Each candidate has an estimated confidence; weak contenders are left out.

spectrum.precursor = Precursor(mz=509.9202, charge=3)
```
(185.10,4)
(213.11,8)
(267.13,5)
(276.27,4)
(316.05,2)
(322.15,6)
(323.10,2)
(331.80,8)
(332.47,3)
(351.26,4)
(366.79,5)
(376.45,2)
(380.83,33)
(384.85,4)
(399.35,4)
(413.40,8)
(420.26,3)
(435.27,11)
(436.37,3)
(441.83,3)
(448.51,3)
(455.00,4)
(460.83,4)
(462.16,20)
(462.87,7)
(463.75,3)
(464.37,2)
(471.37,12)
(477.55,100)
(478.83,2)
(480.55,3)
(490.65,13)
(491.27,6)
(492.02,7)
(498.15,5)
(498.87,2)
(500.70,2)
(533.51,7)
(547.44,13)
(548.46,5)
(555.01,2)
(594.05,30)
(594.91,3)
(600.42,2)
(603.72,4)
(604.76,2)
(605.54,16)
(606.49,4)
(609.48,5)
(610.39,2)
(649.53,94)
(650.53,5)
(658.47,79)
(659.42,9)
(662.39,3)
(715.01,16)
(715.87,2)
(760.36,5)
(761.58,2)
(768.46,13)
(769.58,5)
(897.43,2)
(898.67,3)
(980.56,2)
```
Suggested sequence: RGHS(+79.97)IEYGILFR, high, 99%
Chemical formula: C66H103N20O20P
Monoisotopic mass: 1526.7395 Da
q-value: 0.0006
Stretches of unproven order: R1-H3, S4-I5, F11-R12
Interpreted peaks: b5-H3PO4++ 267.13; y2+ 322.15; b6-H3PO4++ 331.80; b3+ 351.26; b6++ 380.83; y6++ 384.85; b7-H3PO4++ 413.40; b4-H3PO4+ 420.26; y3+ 435.27; y3+ 13C 436.37; b8-H3PO4++ 441.83; b7++ 462.16; p-H3PO4+++ 477.55; b8++ 490.65; b9++ 547.44; b10-H3PO4++ 555.01; y5+ 605.54; y5+ 13C 606.49; b6-H3PO4+ 662.39; b6+ 760.36; y6+ 768.46; y6+ 13C 769.58; y7+ 897.43

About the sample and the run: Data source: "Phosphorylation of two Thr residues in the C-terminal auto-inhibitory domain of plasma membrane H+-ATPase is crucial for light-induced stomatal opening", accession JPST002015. Sampled organism(s): Arabidopsis thaliana. The sample: material: guard cell protoplasts; extract: phosphopeptides (HAMMOC enrichment). For digestion, trypsin was used. The spectra were recorded on LTQ Orbitrap. Expect fragment mass errors of up to 0.5 m/z.